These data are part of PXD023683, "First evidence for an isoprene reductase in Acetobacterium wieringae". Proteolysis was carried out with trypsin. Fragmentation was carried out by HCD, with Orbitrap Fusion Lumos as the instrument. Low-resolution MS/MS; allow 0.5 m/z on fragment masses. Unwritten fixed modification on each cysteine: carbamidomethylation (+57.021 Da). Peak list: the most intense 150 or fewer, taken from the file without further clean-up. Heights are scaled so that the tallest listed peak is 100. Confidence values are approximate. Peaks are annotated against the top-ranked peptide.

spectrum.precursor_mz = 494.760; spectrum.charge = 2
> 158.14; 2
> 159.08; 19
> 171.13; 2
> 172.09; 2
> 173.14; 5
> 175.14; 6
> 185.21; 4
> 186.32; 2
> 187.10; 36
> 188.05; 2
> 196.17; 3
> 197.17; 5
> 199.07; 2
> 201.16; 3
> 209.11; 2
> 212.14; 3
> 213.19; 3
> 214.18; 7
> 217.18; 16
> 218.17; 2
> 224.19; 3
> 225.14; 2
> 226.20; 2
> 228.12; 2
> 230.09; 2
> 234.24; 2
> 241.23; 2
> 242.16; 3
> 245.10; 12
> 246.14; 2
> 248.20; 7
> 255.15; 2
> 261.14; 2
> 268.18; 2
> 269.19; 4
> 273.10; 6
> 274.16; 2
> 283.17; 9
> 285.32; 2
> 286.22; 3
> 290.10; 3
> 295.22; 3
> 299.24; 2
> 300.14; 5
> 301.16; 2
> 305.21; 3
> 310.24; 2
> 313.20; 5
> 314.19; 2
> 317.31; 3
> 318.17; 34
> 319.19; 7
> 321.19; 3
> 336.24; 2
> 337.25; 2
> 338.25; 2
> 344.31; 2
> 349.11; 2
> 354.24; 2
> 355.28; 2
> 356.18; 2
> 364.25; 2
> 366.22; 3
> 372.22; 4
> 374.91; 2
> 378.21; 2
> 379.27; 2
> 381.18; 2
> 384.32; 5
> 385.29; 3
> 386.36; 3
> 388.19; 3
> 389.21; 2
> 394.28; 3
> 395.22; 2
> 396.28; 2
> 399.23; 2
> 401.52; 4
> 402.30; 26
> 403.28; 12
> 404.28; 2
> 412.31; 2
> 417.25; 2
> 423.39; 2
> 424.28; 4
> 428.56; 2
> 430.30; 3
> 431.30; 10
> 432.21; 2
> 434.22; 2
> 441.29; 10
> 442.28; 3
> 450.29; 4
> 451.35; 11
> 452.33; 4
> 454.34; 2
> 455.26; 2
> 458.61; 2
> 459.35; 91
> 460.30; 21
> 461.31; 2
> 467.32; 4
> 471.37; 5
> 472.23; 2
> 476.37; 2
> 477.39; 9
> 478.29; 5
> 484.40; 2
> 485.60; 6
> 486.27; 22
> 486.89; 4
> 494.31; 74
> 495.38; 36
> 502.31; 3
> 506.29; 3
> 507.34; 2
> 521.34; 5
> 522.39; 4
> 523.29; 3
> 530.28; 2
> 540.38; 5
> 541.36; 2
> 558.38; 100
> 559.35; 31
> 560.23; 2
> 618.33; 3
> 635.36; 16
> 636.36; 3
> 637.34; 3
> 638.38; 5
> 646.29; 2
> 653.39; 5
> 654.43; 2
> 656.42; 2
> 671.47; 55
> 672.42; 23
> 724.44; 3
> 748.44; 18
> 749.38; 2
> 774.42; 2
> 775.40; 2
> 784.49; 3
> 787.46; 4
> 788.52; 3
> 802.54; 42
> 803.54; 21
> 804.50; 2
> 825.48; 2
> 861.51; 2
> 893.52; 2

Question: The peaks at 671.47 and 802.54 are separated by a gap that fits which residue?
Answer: For a gap of 131.07, the match is methionine (M), with residue mass 131.04.

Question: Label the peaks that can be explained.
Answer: y2 (248.20); y3 (305.21); y4 (402.30); y5 (459.35); y6 (558.38); y7 (671.47); y8 (802.54); b2 (187.10); b3 (318.17); b4 (431.30); y4-H2O (384.32); y5-H2O (441.29); y6-H2O (540.38); y8-H2O (784.49); b3-H2O (300.14); a2 (159.08); b4 isotope (432.21); y5 isotope (460.30); y6 isotope (559.35); y7 isotope (672.42); y8 isotope (803.54)

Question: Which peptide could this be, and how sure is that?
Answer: GEMLVGPGTK
Conf.: almost certain, 99%
Also possible: -

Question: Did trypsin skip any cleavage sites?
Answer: No site was missed.